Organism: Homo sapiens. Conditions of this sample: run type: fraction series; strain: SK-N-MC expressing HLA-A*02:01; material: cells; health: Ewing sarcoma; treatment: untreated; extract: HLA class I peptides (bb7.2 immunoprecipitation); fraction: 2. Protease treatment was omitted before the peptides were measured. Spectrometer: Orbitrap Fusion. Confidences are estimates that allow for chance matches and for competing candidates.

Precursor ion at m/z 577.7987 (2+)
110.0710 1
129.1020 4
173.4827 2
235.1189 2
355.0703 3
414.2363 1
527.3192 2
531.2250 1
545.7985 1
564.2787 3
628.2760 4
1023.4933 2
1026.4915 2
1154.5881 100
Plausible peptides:
- KAVDIPHM(+15.99)DI: highly likely, 90%
PTMs: oxidation on M8; Chemical formula: C50H83N13O16S; Precursor mass error: +2.3 ppm; Intensity explained: 92%; Backbone bonds with an ion: 5 of 9; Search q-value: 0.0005; Protein match: Large ribosomal subunit protein uL1 (RPL10A, P62906); Location: 78-87; Organism: Homo sapiens
Identified fragments: 110.0710 immonium H; 414.2363 b4; 527.3192 b5; 531.2250 y4; 545.7985 p-CH4SO++; 564.2787 y5-CH4SO; 628.2760 y5; 1023.4933 b9; 1026.4915 y9; 1154.5881 p